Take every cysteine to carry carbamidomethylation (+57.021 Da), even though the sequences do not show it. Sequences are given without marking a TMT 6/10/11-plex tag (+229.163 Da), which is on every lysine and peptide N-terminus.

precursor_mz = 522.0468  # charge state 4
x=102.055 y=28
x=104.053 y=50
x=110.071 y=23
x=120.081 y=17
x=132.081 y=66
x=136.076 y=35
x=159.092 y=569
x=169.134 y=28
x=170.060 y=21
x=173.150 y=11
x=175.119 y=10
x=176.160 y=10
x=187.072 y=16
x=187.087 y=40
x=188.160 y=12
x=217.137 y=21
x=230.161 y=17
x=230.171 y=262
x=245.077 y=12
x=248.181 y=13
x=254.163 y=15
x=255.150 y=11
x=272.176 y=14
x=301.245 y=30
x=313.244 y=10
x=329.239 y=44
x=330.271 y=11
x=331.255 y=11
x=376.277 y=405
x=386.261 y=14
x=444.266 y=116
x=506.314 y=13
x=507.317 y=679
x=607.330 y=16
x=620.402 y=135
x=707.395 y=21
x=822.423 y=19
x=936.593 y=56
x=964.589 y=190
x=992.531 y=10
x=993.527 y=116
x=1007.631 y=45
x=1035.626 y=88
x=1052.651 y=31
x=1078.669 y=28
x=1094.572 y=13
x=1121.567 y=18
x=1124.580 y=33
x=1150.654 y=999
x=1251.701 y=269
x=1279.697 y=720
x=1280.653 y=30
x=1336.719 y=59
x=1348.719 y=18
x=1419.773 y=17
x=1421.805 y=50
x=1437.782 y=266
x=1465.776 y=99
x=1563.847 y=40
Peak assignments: 376.277 (y1), 507.317 (y2), 254.163 (y2++), 620.402 (y3), 329.239 (b1), 444.266 (b2), 607.330 (b3), 964.589 (b4), 1035.626 (b5), 1150.654 (b6), 1279.697 (b7), 1465.776 (b8), 301.245 (a1), 936.593 (a4), 1007.631 (a5), 1251.701 (a7), 1437.782 (a8), 187.072 (int(AD)), 245.077 (int(DE)), 707.395 (int(DYKA)), 102.055 (imm. E), 104.053 (imm. M), 136.076 (imm. Y), 159.092 (imm. W), 230.171 (tag ion)
Proposed peptide: VDYKADEWLMK, 0.99
PTMs: only the fixed ones
Formula: C88[13C]12H156N17[15N]3O25S
Error: -0.2 ppm
Intensity explained: 86%
Bond coverage: 10 of 10
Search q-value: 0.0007
Observed mass: 2084.158 Da
Residues the ladder does not order: none

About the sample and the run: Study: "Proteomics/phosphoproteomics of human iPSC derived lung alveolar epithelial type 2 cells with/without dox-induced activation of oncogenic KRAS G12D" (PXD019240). Origin (species): Homo sapiens. Recorded for this sample: strain: iPSC line with NKX2-1 GFP and SFTPC tdTomato reporters; material: iPSC-derived alveolar epithelial type 2 cells; genotype: doxycycline-inducible KRAS G12D in AAVS1; extract: whole proteome; tmt mix: doxycycline vs vehicle. Digestion: trypsin. Instrument = Q Exactive HF-X. These are deconvoluted peaks, so an ion of higher charge, the precursor included, can appear at its 1+ m/z.